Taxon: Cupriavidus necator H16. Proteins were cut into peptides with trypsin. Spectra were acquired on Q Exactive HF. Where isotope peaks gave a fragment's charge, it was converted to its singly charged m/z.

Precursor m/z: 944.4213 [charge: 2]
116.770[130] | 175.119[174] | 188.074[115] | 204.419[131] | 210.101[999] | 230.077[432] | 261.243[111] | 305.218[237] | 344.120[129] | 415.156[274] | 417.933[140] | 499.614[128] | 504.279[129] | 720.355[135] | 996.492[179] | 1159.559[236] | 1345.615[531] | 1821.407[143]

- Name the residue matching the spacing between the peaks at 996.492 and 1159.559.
  It works out to 163.067, which fits tyrosine (Y) (residue mass 163.063).

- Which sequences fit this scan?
    NDNAQGEYYLTDTVER, 0.99

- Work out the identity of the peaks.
  m/z 1345.615: y11
m/z 230.077: b2
m/z 415.156: b4
m/z 1159.559: y9
m/z 996.492: y8
m/z 175.119: y1
m/z 720.355: y6
m/z 504.279: y4
m/z 344.120: b3

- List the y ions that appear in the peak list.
  y1, y4, y6, y8, y9 and y11.

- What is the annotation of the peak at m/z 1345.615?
  Peak at m/z 1345.615, assigned y11: the last 11 residues (GEYYLTDTVER), charge 1+.

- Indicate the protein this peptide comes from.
  Bifunctional protein GlmU (glmU, Q0KF07), residues 185 to 200.